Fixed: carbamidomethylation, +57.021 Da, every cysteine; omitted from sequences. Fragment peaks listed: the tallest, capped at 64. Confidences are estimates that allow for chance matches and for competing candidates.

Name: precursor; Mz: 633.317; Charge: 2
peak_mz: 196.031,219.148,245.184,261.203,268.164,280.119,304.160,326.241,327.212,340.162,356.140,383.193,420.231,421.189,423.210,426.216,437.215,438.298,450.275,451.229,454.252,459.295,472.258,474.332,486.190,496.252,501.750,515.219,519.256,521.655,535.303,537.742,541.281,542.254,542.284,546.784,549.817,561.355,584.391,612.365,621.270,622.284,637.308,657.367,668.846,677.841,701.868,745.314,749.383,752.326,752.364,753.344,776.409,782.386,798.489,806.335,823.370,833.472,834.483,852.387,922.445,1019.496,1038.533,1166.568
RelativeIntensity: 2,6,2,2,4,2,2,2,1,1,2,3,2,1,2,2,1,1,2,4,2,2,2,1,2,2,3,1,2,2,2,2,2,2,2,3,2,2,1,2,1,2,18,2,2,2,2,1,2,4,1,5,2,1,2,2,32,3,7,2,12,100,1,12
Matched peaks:
- 304.160: y2 +ER
- 451.229: y3 +F
- 637.308: y4 +W
- 752.326: y5 +D
- 823.370: y6 +A
- 922.445: y7 +V
- 1019.496: y8 +P
- 1166.568: y9 +F
- 806.335: y6-17
- 219.148: a2
- 268.164: internal PVA
- 383.193: internal PVAD
Peptide call: VFPVADWFER
Posterior probability: 99%
Elemental formula: C62H84N14O15
Monoisotopic mass: 1264.6241 Da
Intensity explained: 67%
Termini: one end was not made by the enzyme
Order taken from the database: E9-R10

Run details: The sample was sourced from Caulobacter vibrioides NA1000. Experimental condition: strain: NA1000; material: whole cells. Digestion was done with trypsin. The experiment used timsTOF Pro as its mass spectrometer.